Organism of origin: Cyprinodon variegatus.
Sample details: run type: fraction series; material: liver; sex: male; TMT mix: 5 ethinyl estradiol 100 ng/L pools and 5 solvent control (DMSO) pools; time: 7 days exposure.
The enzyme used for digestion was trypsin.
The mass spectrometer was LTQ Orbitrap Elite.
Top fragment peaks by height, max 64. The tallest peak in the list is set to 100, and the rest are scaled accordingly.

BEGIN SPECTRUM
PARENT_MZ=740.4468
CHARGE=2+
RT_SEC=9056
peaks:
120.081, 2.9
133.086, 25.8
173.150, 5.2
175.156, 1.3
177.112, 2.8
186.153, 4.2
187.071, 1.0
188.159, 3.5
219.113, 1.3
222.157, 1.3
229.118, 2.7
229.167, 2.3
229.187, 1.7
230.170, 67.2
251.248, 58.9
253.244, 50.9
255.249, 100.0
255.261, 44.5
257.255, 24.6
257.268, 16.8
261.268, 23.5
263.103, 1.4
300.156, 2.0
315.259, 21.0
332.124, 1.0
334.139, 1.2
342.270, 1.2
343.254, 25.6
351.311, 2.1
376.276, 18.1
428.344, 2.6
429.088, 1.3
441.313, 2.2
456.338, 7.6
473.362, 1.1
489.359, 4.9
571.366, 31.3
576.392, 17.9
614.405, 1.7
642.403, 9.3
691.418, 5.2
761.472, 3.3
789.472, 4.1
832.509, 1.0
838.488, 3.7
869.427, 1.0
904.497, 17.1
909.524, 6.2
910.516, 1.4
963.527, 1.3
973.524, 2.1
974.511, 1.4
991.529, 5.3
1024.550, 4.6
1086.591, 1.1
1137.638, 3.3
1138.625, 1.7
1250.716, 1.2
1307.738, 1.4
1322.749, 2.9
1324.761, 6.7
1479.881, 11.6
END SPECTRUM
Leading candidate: (tmt)-LIDAFDSIK(tmt)
Est. probability: 99%
Close rivals: -
Explained intensity: 41%
Observed mass: 1478.879 Da
Stretches of unproven order: none
Interpreted peaks: intact tag at 230.170 | b3 at 571.366 | b1 at 343.254 | a1 at 315.259 | y1 at 376.276 | y3 at 576.392 | b6 at 904.497 | p at 1479.881 | b4 at 642.403 | b2 at 456.338 | y6 at 909.524 | b7 at 991.529 | y4 at 691.418 | y2 at 489.359 | y7 at 1024.550 | b5 at 789.472 | y5 at 838.488 | a5 at 761.472 | y8 at 1137.638 | F immonium at 120.081 | a2 at 428.344 | b7-H2O at 973.524 | internal-IDA at 300.156 | a4 at 614.405 | internal-DAF at 334.139